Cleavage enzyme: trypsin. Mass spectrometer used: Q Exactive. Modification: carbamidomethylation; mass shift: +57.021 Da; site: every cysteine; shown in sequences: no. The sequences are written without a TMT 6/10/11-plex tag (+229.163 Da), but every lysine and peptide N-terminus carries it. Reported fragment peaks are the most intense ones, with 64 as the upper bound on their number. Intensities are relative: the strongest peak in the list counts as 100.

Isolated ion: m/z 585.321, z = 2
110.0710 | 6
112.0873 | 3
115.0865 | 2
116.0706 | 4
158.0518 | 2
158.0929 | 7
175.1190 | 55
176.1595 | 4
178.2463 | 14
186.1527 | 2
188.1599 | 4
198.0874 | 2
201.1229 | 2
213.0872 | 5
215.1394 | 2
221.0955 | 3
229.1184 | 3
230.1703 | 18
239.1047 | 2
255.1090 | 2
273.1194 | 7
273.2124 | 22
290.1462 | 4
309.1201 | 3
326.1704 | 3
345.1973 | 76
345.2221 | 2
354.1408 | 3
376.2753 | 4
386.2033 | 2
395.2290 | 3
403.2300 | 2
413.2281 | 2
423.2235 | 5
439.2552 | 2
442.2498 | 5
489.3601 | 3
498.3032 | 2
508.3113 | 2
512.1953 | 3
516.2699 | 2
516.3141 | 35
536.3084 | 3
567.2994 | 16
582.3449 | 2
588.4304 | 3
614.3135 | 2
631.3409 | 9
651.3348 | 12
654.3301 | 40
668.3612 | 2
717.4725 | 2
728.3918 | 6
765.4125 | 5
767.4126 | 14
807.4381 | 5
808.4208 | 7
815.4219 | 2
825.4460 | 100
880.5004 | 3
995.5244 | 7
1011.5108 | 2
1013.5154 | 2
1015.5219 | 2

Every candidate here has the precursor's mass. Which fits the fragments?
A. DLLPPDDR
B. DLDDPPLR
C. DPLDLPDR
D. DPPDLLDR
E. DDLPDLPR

The answer is D.

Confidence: secure
Labelled peaks: y1 (175.1190), y2 (290.1462), y3 (403.2300), y4 (516.3141), y5 (631.3409), y6 (728.3918), y7 (825.4460), y7++ (413.2281), b1 (345.1973), b2 (442.2498), b4 (654.3301), b5 (767.4126), b6 (880.5004), b7 (995.5244), y1-NH3 (158.0929), y2-NH3 (273.1194), y3-NH3 (386.2033), y4-H2O (498.3032), y5-NH3 (614.3135), y7-H2O (807.4381), y7-NH3 (808.4208), int DL-CO (201.1229), int PD (213.0872), int DL (229.1184), int PDL (326.1704), int PPDL (423.2235), int PDLL (439.2552), int PPDLL (536.3084), int PPDLLD (651.3348), imm. R-NH3 (112.0873), whole tag (230.1703)